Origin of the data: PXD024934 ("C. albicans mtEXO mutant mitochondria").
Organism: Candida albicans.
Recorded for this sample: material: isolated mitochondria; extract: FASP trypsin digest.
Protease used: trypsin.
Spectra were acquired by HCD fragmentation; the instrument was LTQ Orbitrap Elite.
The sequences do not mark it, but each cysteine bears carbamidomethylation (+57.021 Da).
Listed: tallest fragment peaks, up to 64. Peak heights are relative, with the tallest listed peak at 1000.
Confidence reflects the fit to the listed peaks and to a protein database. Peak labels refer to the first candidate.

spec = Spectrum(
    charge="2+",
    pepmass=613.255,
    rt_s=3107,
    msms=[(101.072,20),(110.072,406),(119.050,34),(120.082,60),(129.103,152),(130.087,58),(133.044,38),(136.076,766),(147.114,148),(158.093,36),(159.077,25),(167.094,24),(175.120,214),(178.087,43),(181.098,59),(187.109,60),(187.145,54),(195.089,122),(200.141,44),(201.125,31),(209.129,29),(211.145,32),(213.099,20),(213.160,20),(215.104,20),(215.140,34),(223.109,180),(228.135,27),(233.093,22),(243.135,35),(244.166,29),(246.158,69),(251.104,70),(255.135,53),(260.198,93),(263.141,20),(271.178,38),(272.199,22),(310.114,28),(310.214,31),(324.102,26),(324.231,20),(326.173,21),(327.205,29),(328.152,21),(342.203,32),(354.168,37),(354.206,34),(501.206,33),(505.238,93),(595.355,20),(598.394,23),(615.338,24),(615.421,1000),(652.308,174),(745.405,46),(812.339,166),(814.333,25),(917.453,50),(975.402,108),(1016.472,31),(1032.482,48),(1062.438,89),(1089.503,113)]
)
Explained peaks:
m/z 175.120: y1 +R
m/z 505.238: y4 +SNE
m/z 652.308: y5 +F
m/z 812.339: y6 +C
m/z 975.402: y7 +Y
m/z 1062.438: y8 +S
m/z 251.104: b2 +YS
m/z 158.093: y1-17
m/z 233.093: b2-18
m/z 223.109: a2
m/z 120.082: imm F
m/z 133.044: imm C(cam)
m/z 136.076: imm Y
Proposed peptide: YSYCFSNER (0.99)
Monoisotopic mass: 1224.4870 Da
Bond coverage: 6 of 8
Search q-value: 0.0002
From protein: Emp24p (EMP24, Q59V63)
Position in protein: 93-101
Protein's organism: Candida albicans
Measured neutral mass: 1224.495 Da
Residues the ladder does not order: S6-E8